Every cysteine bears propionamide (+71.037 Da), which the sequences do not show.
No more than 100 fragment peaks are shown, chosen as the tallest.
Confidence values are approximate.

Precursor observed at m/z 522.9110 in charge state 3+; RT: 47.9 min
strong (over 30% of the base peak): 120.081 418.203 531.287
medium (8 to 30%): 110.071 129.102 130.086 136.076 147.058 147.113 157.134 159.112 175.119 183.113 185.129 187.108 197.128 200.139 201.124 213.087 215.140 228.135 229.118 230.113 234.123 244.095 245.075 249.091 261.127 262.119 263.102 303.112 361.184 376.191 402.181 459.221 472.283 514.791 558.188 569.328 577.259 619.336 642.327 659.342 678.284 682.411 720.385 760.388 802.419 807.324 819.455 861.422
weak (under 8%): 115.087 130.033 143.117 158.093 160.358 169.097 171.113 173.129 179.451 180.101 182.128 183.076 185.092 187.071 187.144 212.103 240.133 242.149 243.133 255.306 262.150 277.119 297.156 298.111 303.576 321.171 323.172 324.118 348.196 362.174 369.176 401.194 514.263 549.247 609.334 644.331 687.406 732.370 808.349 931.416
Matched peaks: 175.119 y1 +R; 361.184 y3 +GE; 418.203 y4 +G; 531.287 y5 +I; 659.342 y6 +Q; 760.388 y7 +T; 303.112 b2 +CQ; 402.181 b3 +V; 549.247 b4 +F; 678.284 b5 +E; 807.324 b6 +E; 158.093 y1-NH3; 514.263 y5-NH3; 642.327 y6-NH3; 321.171 y6-H2O^2; 147.058 a1; 228.135 internal-IGG; 120.081 immonium F
Top candidate: CQVFEETQIGGER
Match confidence: 99%
Other contenders: none
Modified residues: only the fixed ones
Elemental formula: C65H103N19O24S
Precursor error: -2.1 ppm
Matched intensity: 33%
Bond coverage: 10 of 12
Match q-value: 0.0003
From protein: T-complex protein 1 subunit eta (CCT7, Q2NKZ1)
Residues: 345-357
Protein's organism: Bos taurus

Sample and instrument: The specimen is from Bos taurus. Sample conditions: strain: German Holstein; material: kidney cortex and medulla; medium: total mixed ration, 15% crude protein. Proteolysis was carried out with trypsin. Run on Q Exactive HF.